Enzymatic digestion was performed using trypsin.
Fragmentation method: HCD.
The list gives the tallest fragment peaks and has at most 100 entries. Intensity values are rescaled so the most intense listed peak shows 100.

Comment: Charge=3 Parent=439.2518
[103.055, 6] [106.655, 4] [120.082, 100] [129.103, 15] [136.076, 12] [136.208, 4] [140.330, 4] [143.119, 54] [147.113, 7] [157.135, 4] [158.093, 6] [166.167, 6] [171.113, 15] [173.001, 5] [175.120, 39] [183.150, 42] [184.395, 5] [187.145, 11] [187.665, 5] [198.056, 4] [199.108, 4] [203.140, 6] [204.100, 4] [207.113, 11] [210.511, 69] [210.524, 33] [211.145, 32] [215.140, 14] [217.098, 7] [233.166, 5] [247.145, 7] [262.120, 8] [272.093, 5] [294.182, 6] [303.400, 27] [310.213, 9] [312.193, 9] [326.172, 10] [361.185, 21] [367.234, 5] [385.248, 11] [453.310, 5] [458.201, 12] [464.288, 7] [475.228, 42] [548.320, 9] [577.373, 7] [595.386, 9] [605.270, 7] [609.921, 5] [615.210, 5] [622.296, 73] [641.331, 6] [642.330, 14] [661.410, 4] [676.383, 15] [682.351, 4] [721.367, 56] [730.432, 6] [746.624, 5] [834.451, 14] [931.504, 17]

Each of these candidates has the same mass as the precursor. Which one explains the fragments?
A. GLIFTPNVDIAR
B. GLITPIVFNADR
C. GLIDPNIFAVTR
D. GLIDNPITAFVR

Answer: B
Matches among the b and y ions: 2 for A, 10 for B, 2 for C and 2 for D.

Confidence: confident, 99%
Fragment annotation: 175.12 = y1; 361.19 = y3; 475.23 = y4; 622.30 = y5; 721.37 = y6; 834.45 = y7; 931.50 = y8; 171.11 = b2; 385.25 = b4; 595.39 = b6; 158.09 = y1-NH3; 458.20 = y4-NH3; 605.27 = y5-NH3; 367.23 = b4-H2O; 464.29 = b5-H2O; 577.37 = b6-H2O; 143.12 = a2; 183.15 = int. PI-CO; 187.15 = int. IT-CO; 199.11 = int. TP; 211.15 = int. PI; 215.14 = int. IT; 247.15 = int. VF; 262.12 = int. FN; 294.18 = int. ITP-H2O; 310.21 = int. PIV; 312.19 = int. ITP; 120.08 = immonium F